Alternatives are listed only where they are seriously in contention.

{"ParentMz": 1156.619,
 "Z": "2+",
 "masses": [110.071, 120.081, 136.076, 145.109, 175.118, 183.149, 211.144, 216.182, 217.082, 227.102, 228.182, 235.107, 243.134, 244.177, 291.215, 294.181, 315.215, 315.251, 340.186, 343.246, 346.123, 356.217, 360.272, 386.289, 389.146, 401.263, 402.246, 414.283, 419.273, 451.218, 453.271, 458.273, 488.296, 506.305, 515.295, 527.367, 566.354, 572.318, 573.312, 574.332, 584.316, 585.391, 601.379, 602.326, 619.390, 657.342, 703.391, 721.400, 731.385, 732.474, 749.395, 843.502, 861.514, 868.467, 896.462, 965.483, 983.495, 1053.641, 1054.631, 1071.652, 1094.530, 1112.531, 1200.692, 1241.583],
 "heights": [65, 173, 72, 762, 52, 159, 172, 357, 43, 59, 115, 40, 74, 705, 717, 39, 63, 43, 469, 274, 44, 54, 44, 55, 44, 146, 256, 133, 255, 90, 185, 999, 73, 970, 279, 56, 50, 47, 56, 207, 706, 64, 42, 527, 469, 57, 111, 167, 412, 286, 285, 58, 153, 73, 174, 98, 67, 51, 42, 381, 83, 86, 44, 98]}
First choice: (itraq4)-VVDGSFFSEEPLELLSQK(itraq4) (0.99)
Modified residues: an iTRAQ 4-plex tag on the N-terminus and an iTRAQ 4-plex tag on K18
Formula: C100[13C]6H166N22[15N]2O33
Calculated mass: 2311.2191 Da
Explained intensity: 91%
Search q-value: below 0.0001
From protein: Carboxylesterase 5A (Ces5a, Q6AW46)
Residues: 313-330
Measured neutral mass: 2311.223 Da
Peaks accounted for:
imm. F 120.081
intact tag 145.109
PL-CO internal 183.149
PL internal 211.144
a(1) 216.182
SE internal 217.082
EP internal 227.102
SF internal 235.107
LE internal 243.134
b(1) 244.177
y(1) 291.215
a(2) 315.251
EPL internal 340.186
b(2) 343.246
SEE internal 346.123
LEL internal 356.217
y(2)-H2O 401.263
y(2)-NH3 402.246
y(2) 419.273
PLEL internal 453.271
b(3) 458.273
y(3)-H2O 488.296
y(3) 506.305
b(4) 515.295
PLELL internal 566.354
a(5) 574.332
b(5)-H2O 584.316
y(4)-H2O 601.379
b(5) 602.326
y(4) 619.390
a(6) 721.400
b(6)-H2O 731.385
y(5) 732.474
b(6) 749.395
y(6)-H2O 843.502
y(6) 861.514
a(7) 868.467
b(7) 896.462
b(8)-H2O 965.483
b(8) 983.495
y(8)-H2O 1053.641
y(8)-NH3 1054.631
y(8) 1071.652
b(9)-H2O 1094.530
b(9) 1112.531
y(9) 1200.692
b(10) 1241.583

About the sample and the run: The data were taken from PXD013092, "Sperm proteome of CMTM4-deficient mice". Species of origin: Mus musculus. The sample: material: sperm; itraq mix: Cmtm4 knockout and wild type. Digest: trypsin. The mass spectrometer used for acquisition was Q Exactive.